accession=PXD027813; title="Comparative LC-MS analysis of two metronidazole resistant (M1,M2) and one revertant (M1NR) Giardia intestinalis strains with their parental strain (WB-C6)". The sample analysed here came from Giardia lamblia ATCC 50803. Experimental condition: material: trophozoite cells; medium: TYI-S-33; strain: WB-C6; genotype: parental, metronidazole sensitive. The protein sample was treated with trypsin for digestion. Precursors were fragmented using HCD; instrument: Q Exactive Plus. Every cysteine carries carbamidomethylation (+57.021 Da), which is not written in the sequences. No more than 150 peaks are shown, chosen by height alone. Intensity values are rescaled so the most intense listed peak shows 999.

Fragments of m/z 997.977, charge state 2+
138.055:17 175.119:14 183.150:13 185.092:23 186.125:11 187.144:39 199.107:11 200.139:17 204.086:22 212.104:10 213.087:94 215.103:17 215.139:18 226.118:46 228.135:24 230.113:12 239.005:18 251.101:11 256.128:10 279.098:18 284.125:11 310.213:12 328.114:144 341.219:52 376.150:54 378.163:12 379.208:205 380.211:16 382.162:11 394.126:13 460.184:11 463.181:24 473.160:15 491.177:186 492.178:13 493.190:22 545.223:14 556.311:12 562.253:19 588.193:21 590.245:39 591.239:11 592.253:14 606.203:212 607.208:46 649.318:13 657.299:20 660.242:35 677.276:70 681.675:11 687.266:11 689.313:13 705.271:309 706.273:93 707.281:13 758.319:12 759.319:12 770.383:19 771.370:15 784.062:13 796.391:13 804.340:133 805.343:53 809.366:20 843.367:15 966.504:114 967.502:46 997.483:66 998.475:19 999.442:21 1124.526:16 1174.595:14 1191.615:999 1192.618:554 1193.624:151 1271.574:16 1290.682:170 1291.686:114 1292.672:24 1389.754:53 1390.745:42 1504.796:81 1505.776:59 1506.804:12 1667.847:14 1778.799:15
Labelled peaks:
175.119 → y1
379.208 → y3
657.299 → y5
770.383 → y6
966.504 → y8
1191.615 → y10
1290.682 → y11
1389.754 → y12
1667.847 → y14
213.087 → b2
328.114 → b3
491.177 → b4
606.203 → b5
705.271 → b6
804.340 → b7
1174.595 → y10-17
588.193 → b5-18
687.266 → b6-18
185.092 → a2
463.181 → a4
677.276 → a6
215.103 → internal-DV
226.118 → internal-PQ
251.101 → internal-DY-28
279.098 → internal-DY
310.213 → internal-PVL
376.150 → internal-PDY
378.163 → internal-YDV
394.126 → internal-DYD
493.190 → internal-DYDV
590.245 → internal-PDYDV
689.313 → internal-PDYDVV
380.211 → y3 M+1
492.178 → b4 M+1
607.208 → b5 M+1
706.273 → b6 M+1
707.281 → b6 M+2
805.343 → b7 M+1
967.502 → y8 M+1
1192.618 → y10 M+1
1193.624 → y10 M+2
1291.686 → y11 M+1
Possible peptides:
  DPDYDVVPQPVLYDGFR (0.99)
Calculated mass: 1993.9422 Da
Backbone bonds with an ion: 11 of 16
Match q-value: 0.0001
Measured neutral mass: 1993.939 Da